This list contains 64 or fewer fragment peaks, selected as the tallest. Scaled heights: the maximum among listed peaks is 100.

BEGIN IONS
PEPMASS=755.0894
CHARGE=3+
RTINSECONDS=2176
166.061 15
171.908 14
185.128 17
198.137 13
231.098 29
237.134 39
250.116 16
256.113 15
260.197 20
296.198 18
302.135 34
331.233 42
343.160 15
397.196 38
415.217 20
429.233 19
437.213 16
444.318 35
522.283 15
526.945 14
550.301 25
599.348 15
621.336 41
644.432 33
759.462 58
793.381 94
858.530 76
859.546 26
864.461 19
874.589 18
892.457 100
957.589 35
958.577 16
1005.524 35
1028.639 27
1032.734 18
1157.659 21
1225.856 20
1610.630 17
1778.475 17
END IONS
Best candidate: VHAELAD(cam)VLTEAVVDSILAIK (prob. 0.90)
Modifications: carbamidomethylation on D7 | Monoisotopic mass: 2262.2471 Da | Error: -0.3 ppm | From protein: T-complex protein 1 subunit zeta (CCT6A, P40227) | Organism: Homo sapiens | Neutral mass: 2262.246 Da
Explained peaks:
260.197 y2+
331.233 y3+
444.318 y4+
644.432 y6+
759.462 y7+
858.530 y8+
957.589 y9+
1028.639 y10+
1157.659 y11+
237.134 b2+
437.213 b4+
550.301 b5+
621.336 b6+
793.381 b7+
397.196 b7++
892.457 b8+
1005.524 b9+
864.461 a8+
185.128 internal LA
231.098 internal TE
302.135 internal TEA
343.160 internal AD(cam)V
415.217 internal LTEA
429.233 internal DSIL

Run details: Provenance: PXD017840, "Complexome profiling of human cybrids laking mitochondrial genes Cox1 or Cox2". Sample from Homo sapiens. The sample was digested using trypsin. Which instrument and fragmentation? Q Exactive and HCD.